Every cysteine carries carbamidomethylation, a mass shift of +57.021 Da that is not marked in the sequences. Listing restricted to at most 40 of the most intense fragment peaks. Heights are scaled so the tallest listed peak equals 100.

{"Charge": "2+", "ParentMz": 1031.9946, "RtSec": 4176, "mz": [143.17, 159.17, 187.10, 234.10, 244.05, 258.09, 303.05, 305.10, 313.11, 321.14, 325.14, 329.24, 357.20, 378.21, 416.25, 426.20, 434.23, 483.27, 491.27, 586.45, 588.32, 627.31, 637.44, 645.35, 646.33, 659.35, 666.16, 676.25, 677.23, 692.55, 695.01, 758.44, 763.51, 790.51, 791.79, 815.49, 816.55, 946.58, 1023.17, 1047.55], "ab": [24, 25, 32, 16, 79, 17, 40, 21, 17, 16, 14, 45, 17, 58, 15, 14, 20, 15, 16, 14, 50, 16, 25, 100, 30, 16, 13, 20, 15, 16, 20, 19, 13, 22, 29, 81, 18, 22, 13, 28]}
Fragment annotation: 234.10 [y2+ +SK] | 321.14 [y3+ +S] | 378.21 [y4+ +G] | 491.27 [y5+ +I] | 588.32 [y6+ +P] | 645.35 [y7+ +G] | 758.44 [y8+ +L] | 815.49 [y9+ +G] | 946.58 [y10+ +M] | 1047.55 [y11+ +T] | 637.44 [y13++ +PE] | 187.10 [b2+ +SV] | 244.05 [b3+ +G] | 357.20 [b4+ +I] | 627.31 [y7-H2O+] | 426.20 [b5-H2O+] | 483.27 [b6-H2O+] | 159.17 [a2+] | 329.24 [a4+] | 416.25 [a5+] | 1023.17 [prec-H2O++] | 646.33 [y7+ isotope] | 816.55 [y9+ isotope]
Peptide call: SVGISGCEPETMGLGPIGSSK (99%)
Chemical formula: C85H143N23O32S2
Monoisotopic mass: 2061.9711 Da
Intensity explained: 69%
Cleavages seen: 14 of 20
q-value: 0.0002
Measured neutral mass: 2061.975 Da
Order not fixed by the main ion series: S1-V2, S5-E8, P9-E10, S20-K21

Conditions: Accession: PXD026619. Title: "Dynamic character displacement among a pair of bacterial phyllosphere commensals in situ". The study covers Rhizobium sp. Leaf68 and Sphingomonas sp. Leaf257. Protein digestion was performed with trypsin. Fragmentation: HCD; instrument: Orbitrap Fusion. Fragment tolerance: 0.5 m/z.